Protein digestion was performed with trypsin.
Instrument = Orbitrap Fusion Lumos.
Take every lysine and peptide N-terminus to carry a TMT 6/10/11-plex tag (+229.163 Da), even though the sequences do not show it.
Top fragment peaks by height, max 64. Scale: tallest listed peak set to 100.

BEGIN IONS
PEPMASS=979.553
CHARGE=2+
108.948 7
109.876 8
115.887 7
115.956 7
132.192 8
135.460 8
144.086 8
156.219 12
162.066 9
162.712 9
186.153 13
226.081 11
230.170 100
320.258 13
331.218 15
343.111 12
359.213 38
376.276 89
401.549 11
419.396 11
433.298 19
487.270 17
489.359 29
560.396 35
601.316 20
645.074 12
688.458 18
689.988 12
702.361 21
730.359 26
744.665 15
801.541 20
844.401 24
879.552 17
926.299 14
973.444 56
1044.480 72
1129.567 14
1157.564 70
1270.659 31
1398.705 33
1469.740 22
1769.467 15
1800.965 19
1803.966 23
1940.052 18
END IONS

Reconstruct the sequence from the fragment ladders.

A neutral mass of 1957.091 Da follows from the precursor at m/z 979.553 with charge 2+.

Starting from water plus a proton (19.018), the y series reads from the C-terminus:
y1 376.276: +357.258 = K(+229.16)
y2 489.359: +113.083 = L/I
y3 560.396: +71.037 = A
y4 688.458: +128.062 = Q
y5 801.541: +113.083 = L/I
Difference between MH+ and the last y ion: 1156.56 = residues left unassigned

b series, read from the N-terminus, starting from a proton (1.007):
b1 359.213: +358.206 = E with the terminal +229.16
b2 487.270: +128.057 = Q
b3 601.316: +114.046 = N
b4 730.359: +129.043 = E
b5 844.401: +114.042 = N
b6 973.444: +129.043 = E
b7 1044.480: +71.036 = A
b8 1157.564: +113.084 = L/I
b9 1270.659: +113.095 = L/I
b10 1398.705: +128.046 = Q
b11 1469.740: +71.035 = A
Final b -> MH+ less water: 470.35 = possibly K(+229.16) + L/I (order not shown)

Answer: the peptide is EQNENEALLQAIK, with calculated mass 1957.089 Da. Caveat: nothing in these steps tells L from I.

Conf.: firm
Matched peaks: 230.170 tag ion, 331.218 a(1), 359.213 b(1), 376.276 y(1), 487.270 b(2), 489.359 y(2), 560.396 y(3), 601.316 b(3), 688.458 y(4), 702.361 a(4), 730.359 b(4), 801.541 y(5), 844.401 b(5), 973.444 b(6), 1044.480 b(7), 1129.567 a(8), 1157.564 b(8), 1270.659 b(9), 1398.705 b(10), 1469.740 b(11)